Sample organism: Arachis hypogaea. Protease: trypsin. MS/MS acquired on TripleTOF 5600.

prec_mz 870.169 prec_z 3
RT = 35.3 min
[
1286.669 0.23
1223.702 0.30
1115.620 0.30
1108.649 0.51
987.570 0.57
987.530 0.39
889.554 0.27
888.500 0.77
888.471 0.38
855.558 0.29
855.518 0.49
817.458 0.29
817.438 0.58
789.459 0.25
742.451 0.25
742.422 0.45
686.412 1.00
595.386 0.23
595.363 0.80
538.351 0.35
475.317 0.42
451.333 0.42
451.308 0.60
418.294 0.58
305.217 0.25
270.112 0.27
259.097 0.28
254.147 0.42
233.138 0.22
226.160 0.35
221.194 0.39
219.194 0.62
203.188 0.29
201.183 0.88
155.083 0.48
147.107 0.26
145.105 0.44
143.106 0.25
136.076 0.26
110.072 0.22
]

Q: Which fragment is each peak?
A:
y1++ +K[iTRAQ8plex]: 226.160
y2 +S: 538.351
y3 +G: 595.363
y4 +F: 742.451
y5 +L: 855.518
y8 +PGV: 1108.649
y9 +D: 1223.702
b1 +[iTRAQ8plex]-L: 418.294
b2 +G: 475.317
b4 +PN: 686.412
b5 +M: 817.458
b6 +A: 888.500
b7 +V: 987.570
b8 +Q: 1115.620
b10 +GN: 1286.669
a5: 789.459
int(GP): 155.083
int(PGV): 254.147

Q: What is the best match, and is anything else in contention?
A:
1. [iTRAQ8plex]-LGPNMAVQGNVDPGVLFGSK[iTRAQ8plex]	firm, 99%

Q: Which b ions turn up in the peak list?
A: b1, b2, b4, b5, b6, b7, b8 and b10.

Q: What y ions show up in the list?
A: y1, y2, y3, y4, y5, y8 and y9.